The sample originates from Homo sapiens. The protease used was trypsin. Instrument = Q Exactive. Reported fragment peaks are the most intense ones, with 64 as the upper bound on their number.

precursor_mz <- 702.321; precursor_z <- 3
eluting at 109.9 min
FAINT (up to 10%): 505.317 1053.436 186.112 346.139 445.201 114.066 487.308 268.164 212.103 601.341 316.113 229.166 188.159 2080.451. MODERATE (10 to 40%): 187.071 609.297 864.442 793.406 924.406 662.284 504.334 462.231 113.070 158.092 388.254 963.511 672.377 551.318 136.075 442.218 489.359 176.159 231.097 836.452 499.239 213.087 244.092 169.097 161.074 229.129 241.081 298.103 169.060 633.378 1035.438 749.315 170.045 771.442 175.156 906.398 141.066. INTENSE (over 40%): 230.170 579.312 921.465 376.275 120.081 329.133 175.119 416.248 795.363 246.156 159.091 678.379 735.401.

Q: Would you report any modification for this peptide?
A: Yes, this peptide carries a TMT 6/10/11-plex tag on the N-terminus.

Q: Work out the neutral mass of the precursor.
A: 2103.941 Da, obtained as 3 × (m/z − 1.00728).

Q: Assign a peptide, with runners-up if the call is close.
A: [+229.1629]-WYVGEGMEEGEFSEAR
Reliability: very strong

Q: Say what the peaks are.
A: 230.17 intact tag, 579.31 b2, 921.47 b6, 120.08 Imm-F, 175.12 y1, 416.25 b1, 795.36 y7, 246.16 y2, 159.09 Imm-W, 678.38 b3, 735.40 b4, 187.07 int. GE, 609.30 y5, 864.44 b5, 924.41 y8, 462.23 y4, 158.09 y1-NH3, 388.25 a1, 551.32 a2, 136.08 Imm-Y, 836.45 a5, 244.09 int. GEG, 229.13 y2-NH3, 298.10 int. EEG-H2O, 169.06 int. GE-H2O, 1035.44 y9-H2O, 906.40 y8-H2O, 1053.44 y9, 445.20 y4-NH3, 316.11 int. EEG

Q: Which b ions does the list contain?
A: b1, b2, b3, b4, b5 and b6.

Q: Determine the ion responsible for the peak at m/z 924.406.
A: m/z 924.406 is due to y8, that is, the last 8 residues (EGEFSEAR), charge 1+.

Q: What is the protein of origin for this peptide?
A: Tubulin alpha-1A chain (TUBA1A, Q71U36), residues 407 to 422 (not unique: other genes encoding it, 6).

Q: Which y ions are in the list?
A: y1, y2, y4, y5, y7, y8 and y9.